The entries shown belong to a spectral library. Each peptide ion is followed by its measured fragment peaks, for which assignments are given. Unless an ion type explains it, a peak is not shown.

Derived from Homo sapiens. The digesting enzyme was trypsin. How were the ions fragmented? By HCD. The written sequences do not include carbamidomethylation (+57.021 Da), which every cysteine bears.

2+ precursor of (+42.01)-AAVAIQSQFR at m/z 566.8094
120.080 = 5 "imm. F"
143.117 = 5 "internal AV-CO"
157.097 = 30 "a2"
167.081 = 7 "b2-H2O"
171.112 = 5 "internal AV"
175.118 = 5 "y1"
185.091 = 72 "b2"
242.148 = 4 "internal IQ"
256.165 = 5 "a3"
266.150 = 3 "b3-H2O"
284.160 = 34 "b3"
322.187 = 2 "y2"
337.183 = 2 "b4-H2O"
355.196 = 20 "b4"
450.243 = 3 "y3"
537.275 = 17 "y4"
648.308 = 4 "y5-NH3"
665.334 = 52 "y5"
778.417 = 54 "y6"
849.455 = 100 "y7"
948.521 = 37 "y8"
1019.560 = 3 "y9"
Chance of being right: 99%

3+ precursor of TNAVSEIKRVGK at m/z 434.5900
129.103 = 82 "y1-H2O"
130.087 = 17 "y1-NH3"
143.118 = 46 "internal AV-CO"
147.113 = 19 "y1"
158.093 = 23 "internal NA-CO"
171.113 = 22 "internal AV"
186.088 = 16 "internal NA"
189.087 = 25 "internal SE-CO"
199.072 = 28 "b2-NH3"
216.098 = 70 "b2"
217.082 = 41 "internal SE"
350.746 = 43 "y6 2+"
449.776 = 20 "y8-H2O 2+"
458.784 = 100 "y8 2+"
508.317 = 33 "y9 2+"
543.835 = 52 "y10 2+"
587.401 = 65 "y5"
592.344 = 24 "y11-NH3 2+"
700.485 = 63 "y6"
916.561 = 70 "y8"
Chance of being right: 99%